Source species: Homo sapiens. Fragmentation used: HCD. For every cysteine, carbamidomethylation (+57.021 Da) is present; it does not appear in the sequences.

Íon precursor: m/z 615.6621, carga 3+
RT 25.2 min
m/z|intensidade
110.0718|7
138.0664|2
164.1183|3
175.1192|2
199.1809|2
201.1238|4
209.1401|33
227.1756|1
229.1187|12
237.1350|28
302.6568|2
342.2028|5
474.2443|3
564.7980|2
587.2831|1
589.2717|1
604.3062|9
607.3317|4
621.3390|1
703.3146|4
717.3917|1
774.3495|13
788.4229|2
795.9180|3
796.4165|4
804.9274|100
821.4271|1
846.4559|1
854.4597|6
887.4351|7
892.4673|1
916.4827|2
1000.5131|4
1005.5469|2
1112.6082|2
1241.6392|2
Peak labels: 804.9274 (y15^2) | 209.1401 (a2) | 237.1350 (b2) | 604.3062 (y6) | 110.0718 (immonium H) | 854.4597 (y16^2) | 796.4165 (y15-NH3^2) | 795.9180 (y15-H2O^2) | 564.7980 (b10^2) | 788.4229 (y8) | 302.6568 (y6^2) | 1112.6082 (y11) | 916.4827 (y9) | 175.1192 (y1) | 1241.6392 (y12) | 587.2831 (y6-NH3) | 621.3390 (b11^2) | 717.3917 (y7)
Ranked matches: {"HVPNREPVQALPSSASR": "near certain"}
Calculated mass: 1843.9653 Da | Matched intensity: 74% | Bonds covered: 9 of 16 | From protein: RNA polymerase II elongation factor ELL3 (ELL3, Q9HB65) | Precursor neutral mass: 1843.964 Da